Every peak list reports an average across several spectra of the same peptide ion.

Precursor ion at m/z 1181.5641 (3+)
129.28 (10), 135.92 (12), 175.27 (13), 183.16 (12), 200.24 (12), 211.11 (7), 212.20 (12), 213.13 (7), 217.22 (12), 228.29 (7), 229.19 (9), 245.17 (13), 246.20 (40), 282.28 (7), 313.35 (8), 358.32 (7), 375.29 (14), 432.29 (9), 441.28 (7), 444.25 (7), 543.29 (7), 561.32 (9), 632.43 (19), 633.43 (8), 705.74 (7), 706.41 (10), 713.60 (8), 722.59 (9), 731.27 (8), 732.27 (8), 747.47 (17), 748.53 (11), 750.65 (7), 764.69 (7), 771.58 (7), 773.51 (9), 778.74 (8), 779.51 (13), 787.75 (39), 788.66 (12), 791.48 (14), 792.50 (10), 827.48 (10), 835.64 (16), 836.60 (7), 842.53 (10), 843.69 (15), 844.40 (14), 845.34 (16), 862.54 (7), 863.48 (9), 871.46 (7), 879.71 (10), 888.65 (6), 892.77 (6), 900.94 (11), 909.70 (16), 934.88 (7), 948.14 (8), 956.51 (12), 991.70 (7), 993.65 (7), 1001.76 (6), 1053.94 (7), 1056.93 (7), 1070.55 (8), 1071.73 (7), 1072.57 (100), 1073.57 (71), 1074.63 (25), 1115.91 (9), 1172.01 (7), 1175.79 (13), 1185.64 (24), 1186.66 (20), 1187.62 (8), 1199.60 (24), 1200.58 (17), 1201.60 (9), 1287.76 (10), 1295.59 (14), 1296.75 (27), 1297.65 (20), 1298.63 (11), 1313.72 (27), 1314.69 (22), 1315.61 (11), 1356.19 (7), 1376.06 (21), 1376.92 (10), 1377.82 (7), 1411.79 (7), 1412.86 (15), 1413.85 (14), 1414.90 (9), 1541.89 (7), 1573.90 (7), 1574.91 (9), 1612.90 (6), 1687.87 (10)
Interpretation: MILGTHTSDN(+0.98)EPNYLMLAQVQLPLDDAEADAR
Confidence: weak
Alternatives: MILGTHTSDNEPNYLMLAQ(+0.98)VQLPLDDAEADAR (very weak); MILGTHTSDNEPNYLMLAQVQ(+0.98)LPLDDAEADAR (very weak); MILGTHTSDNEPN(+0.98)YLMLAQVQLPLDDAEADAR (very weak)
The doubt is over which residue is modified.
Annotation for the first candidate:
1072.57,y10
1073.57,y10 iso1
246.20,y2
787.75,b14^2
1296.75,y12-NH3
1313.72,y12
1185.64,y11
1314.69,y12 iso1
1186.66,y11 iso1
632.43,y6
747.47,y7
1412.86,y13
1413.85,y13 iso1
844.40,y8-H2O or b15^2
245.17,b2
175.27,y1
1175.79,precursor-H2O^3
956.51,b9
217.22,a2
900.94,b16-H2O^2
748.53,y7 iso1
706.41,b13^2
1687.87,b15
1115.91,b20^2
561.32,y5
229.19,y2-NH3
432.29,y4
633.43,y6 iso1
228.29,y2-H2O
862.54,y8
358.32,b3
1411.79,b13
543.29,y5-H2O

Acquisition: The specimen is from Zea mays. Acquired with HCD fragmentation. Low-resolution MS/MS; allow 0.5 m/z on fragment masses.